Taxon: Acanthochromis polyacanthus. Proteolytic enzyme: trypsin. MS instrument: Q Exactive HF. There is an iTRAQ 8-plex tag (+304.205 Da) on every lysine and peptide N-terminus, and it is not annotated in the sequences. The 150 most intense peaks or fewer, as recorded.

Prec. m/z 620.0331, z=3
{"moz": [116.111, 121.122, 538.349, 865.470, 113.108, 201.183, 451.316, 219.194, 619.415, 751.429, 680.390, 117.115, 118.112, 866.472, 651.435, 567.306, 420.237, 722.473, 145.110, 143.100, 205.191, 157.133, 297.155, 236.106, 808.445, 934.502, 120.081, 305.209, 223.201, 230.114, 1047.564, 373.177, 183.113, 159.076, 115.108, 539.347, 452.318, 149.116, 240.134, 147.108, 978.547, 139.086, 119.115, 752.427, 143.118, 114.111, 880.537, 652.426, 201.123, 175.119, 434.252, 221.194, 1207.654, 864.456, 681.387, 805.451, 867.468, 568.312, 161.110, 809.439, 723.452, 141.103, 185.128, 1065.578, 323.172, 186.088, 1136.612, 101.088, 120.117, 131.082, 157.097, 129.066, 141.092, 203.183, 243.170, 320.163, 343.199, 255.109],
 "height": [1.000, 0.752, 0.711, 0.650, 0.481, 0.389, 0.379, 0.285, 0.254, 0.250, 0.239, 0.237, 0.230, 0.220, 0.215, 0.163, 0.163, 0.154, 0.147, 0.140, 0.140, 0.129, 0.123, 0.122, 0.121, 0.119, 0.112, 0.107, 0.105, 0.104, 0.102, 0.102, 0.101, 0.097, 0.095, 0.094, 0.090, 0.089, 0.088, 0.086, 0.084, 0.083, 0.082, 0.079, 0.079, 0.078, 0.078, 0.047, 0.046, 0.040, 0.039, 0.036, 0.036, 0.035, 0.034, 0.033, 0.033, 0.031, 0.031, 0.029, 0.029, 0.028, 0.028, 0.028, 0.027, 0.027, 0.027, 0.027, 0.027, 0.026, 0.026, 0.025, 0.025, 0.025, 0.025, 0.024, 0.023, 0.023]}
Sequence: DFLAGGISAAISK
Probability: 0.99
Elemental formula: C70[13C]14H140N20[15N]2O24
Intensity explained: 71%
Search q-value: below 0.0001
Fragment matches:
| m/z | ion |
|---|---|
| 113.108 | reporter ion |
| 114.111 | reporter ion |
| 115.108 | reporter ion |
| 116.111 | reporter ion |
| 117.115 | reporter ion |
| 118.112 | reporter ion |
| 119.115 | reporter ion |
| 120.117 | reporter ion |
| 121.122 | reporter ion |
| 129.066 | internal AG |
| 131.082 | internal SA-CO |
| 157.133 | internal LA-CO |
| 159.076 | internal SA |
| 183.113 | internal IS-H2O |
| 185.128 | internal LA |
| 186.088 | internal AGG |
| 201.123 | internal IS |
| 230.114 | internal SAA |
| 305.209 | intact tag |
| 343.199 | internal ISAA |
| 420.237 | b1 |
| 451.316 | y1 |
| 452.318 | y1+i |
| 538.349 | y2 |
| 567.306 | b2 |
| 568.312 | b2+i |
| 651.435 | y3 |
| 680.390 | b3 |
| 681.387 | b3+i |
| 722.473 | y4 |
| 751.429 | b4 |
| 752.427 | b4+i |
| 808.445 | b5 |
| 865.470 | b6 |
| 866.472 | b6+i |
| 867.468 | b6+2i |
| 880.537 | y6 |
| 978.547 | b7 |
| 1047.564 | b8-H2O |
| 1065.578 | b8 |
| 1136.612 | b9 |
| 1207.654 | b10 |